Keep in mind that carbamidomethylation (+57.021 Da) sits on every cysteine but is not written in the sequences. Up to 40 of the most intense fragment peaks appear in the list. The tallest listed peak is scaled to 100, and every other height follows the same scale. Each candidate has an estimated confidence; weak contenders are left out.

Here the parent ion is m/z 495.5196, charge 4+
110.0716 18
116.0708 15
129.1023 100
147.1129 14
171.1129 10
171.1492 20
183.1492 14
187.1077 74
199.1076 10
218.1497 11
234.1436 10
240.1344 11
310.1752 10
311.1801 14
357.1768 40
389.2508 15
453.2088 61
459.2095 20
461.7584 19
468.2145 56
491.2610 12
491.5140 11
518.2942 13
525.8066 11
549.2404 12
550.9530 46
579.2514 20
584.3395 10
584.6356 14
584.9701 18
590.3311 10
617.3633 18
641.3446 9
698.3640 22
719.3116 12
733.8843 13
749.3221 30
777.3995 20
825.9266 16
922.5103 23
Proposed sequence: KVTPSASEEKPAHVEK[+114.0429]K
Confidence in the match: almost certain, 98%
Not ruled out: n/a
Modified residues: a diglycine remnant of ubiquitin on K16 | Chemical formula: C85H143N25O29 | Theoretical neutral mass: 1978.0484 Da | Explained intensity: 53% | Bond coverage: 12 of 16 | Protein match: Histone acetyltransferase SAGA, TRRAP/TRA1 component, PI-3 kinase superfamily (A0A0F7SLU9) | Protein's organism: Phaffia rhodozyma | Neutral mass: 1978.049 Da | Residues the ladder does not order: K1-V2, S7-E8, P11-H13
Ion assignments: 110.0716 -> imm H, 129.1023 -> y1-H2O+, 147.1129 -> y1+, 357.1768 -> internal-TPSA, 389.2508 -> y2+, 461.7584 -> y7++, 491.2610 -> parent-NH3++++, 491.5140 -> parent-NH3++++ isotope, 518.2942 -> y3+, 525.8066 -> y8++, 550.9530 -> y14+++, 584.3395 -> b6+, 584.6356 -> y15+++, 584.9701 -> y15+++ isotope, 590.3311 -> y9++, 617.3633 -> y4+, 698.3640 -> y11++, 733.8843 -> y12++, 777.3995 -> y13++, 825.9266 -> y14++, 922.5103 -> y7+

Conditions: The sample is from Phaffia rhodozyma. Conditions of this sample: strain: CBS 6938; genotype: wild type; material: cells; time: 12 h culture; extract: K-ε-GG ubiquitin remnant peptide enrichment. Proteolysis: trypsin. The measurements used Q Exactive HF-X as the mass spectrometer and HCD for fragmentation.